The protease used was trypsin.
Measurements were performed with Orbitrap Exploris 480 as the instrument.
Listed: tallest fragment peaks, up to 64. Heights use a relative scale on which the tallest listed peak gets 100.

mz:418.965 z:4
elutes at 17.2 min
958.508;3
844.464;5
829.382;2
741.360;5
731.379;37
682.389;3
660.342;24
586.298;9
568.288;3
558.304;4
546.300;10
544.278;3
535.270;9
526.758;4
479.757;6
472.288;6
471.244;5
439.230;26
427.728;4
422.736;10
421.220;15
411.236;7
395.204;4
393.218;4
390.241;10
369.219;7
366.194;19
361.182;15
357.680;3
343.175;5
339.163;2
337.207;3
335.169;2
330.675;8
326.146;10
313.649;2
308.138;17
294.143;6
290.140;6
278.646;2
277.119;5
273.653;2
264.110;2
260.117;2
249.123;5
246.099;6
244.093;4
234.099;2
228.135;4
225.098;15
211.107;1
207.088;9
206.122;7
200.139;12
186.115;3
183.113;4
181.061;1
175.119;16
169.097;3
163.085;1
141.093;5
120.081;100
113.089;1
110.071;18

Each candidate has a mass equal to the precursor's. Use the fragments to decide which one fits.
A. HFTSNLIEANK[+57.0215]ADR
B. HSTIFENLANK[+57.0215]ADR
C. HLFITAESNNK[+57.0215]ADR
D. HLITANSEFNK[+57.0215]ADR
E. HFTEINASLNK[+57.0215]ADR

Candidate B: HSTIFENLANK[+57.0215]ADR.

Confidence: fairly confident, 90%
Labelled peaks: y1 (175.119), y3 (361.182), y4 (546.300), y4²⁺ (273.653), y5 (660.342), y5²⁺ (330.675), y6 (731.379), y6²⁺ (366.194), y7 (844.464), y7²⁺ (422.736), y8 (958.508), y8²⁺ (479.757), y9²⁺ (544.278), b2 (225.098), b3 (326.146), b4 (439.230), b5 (586.298), b7 (829.382), y3-H2O (343.175), y6-NH3²⁺ (357.680), y8-NH3²⁺ (471.244), y9-H2O²⁺ (535.270), b2-H2O (207.088), b3-H2O (308.138), b4-H2O (421.220), b5-H2O (568.288), b13-NH3²⁺ (741.360), a4 (411.236), a5 (558.304), int NL-CO (200.139), int NL (228.135), int EN (244.093), int FE-CO (249.123), int FE (277.119), immonium H (110.071), immonium F (120.081)